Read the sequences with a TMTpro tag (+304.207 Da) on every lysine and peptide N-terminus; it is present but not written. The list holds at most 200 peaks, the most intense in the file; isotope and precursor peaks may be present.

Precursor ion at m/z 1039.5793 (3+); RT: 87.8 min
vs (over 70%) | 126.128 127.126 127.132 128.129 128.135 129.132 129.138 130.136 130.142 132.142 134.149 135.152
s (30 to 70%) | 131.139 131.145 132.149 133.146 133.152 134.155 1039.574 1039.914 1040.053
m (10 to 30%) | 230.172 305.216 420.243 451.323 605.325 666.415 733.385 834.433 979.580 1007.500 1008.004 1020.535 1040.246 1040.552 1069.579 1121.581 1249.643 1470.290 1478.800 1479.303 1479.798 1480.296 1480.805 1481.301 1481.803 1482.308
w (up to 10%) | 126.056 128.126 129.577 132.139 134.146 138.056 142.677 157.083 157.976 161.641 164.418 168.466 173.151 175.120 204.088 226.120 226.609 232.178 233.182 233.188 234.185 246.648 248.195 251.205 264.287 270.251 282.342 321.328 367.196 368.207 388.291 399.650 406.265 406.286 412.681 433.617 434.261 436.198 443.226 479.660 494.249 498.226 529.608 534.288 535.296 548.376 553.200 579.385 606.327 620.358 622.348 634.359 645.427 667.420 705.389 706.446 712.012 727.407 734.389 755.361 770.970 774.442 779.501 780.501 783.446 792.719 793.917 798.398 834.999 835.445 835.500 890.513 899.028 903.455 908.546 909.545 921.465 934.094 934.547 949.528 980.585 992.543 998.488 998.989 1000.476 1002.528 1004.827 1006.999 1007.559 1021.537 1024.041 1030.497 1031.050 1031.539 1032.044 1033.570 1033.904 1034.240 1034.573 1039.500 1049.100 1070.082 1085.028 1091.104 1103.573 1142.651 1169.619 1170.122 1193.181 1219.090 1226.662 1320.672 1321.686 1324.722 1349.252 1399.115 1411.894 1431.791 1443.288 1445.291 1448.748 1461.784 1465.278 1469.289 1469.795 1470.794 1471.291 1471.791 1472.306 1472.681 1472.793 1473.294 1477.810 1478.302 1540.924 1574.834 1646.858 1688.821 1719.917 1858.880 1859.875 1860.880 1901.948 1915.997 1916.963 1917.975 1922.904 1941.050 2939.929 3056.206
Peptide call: DNAQTSVTQAQQEKAELSQK
How sure: 99%
Calculated mass: 3115.6931 Da
Share of listed intensity explained: 74%
Organism: Mus musculus
Observed mass: 3115.716 Da
Peaks accounted for:
| m/z | ion |
|---|---|
| 126.128 | tag reporter |
| 127.126 | tag reporter |
| 127.132 | tag reporter |
| 128.126 | tag reporter |
| 128.129 | tag reporter |
| 128.135 | tag reporter |
| 129.132 | tag reporter |
| 129.138 | tag reporter |
| 130.136 | tag reporter |
| 130.142 | tag reporter |
| 131.139 | tag reporter |
| 131.145 | tag reporter |
| 132.139 | tag reporter |
| 132.142 | tag reporter |
| 132.149 | tag reporter |
| 133.146 | tag reporter |
| 133.152 | tag reporter |
| 134.146 | tag reporter |
| 134.149 | tag reporter |
| 134.155 | tag reporter |
| 135.152 | tag reporter |
| 305.216 | whole tag |
| 420.243 | b1 |
| 451.323 | y1 |
| 534.288 | b2 |
| 535.296 | b2 iso1 |
| 579.385 | y2 |
| 605.325 | b3 |
| 606.327 | b3 iso1 |
| 666.415 | y3 |
| 667.420 | y3 iso1 |
| 705.389 | a4 |
| 706.446 | y7++ |
| 733.385 | b4 |
| 734.389 | b4 iso1 |
| 770.970 | y8++ |
| 779.501 | y4 |
| 780.501 | y4 iso1 |
| 834.433 | b5 |
| 834.999 | y9++ |
| 835.500 | y9++ iso1 |
| 890.513 | y10-NH3++ |
| 899.028 | y10++ |
| 903.455 | b6-H2O |
| 908.546 | y5 |
| 909.545 | y5 iso1 |
| 921.465 | b6 |
| 934.547 | y11++ |
| 979.580 | y6 |
| 980.585 | y6 iso1 |
| 992.543 | a7 |
| 1002.528 | b7-H2O |
| 1020.535 | b7 |
| 1021.537 | b7 iso1 |
| 1033.570 | parent-H2O+++ |
| 1033.904 | parent-H2O+++ iso1 |
| 1034.240 | parent-H2O+++ iso2 |
| 1034.573 | parent-H2O+++ iso3 |
| 1039.574 | parent+++ |
| 1039.914 | parent+++ iso1 |
| 1040.246 | parent+++ iso2 |
| 1049.100 | y13++ |
| 1069.579 | b14++ |
| 1070.082 | b14++ iso1 |
| 1103.573 | b8-H2O |
| 1121.581 | b8 |
| 1169.619 | b16++ |
| 1170.122 | b16++ iso1 |
| 1249.643 | b9 |
| 1320.672 | b10 |
| 1321.686 | b10 iso1 |
| 1349.252 | y19++ |
| 1411.894 | y7 |
| 1448.748 | b11 |
| 1540.924 | y8 |
| 1688.821 | b13-NH3 |

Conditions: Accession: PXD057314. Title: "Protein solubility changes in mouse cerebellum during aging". Material from Mus musculus was analysed. Conditions of this sample: run type: fraction series; material: cerebellum; fraction: 64. The proteins were cleaved with trypsin. MS/MS on Orbitrap Exploris 480, fragmentation by HCD.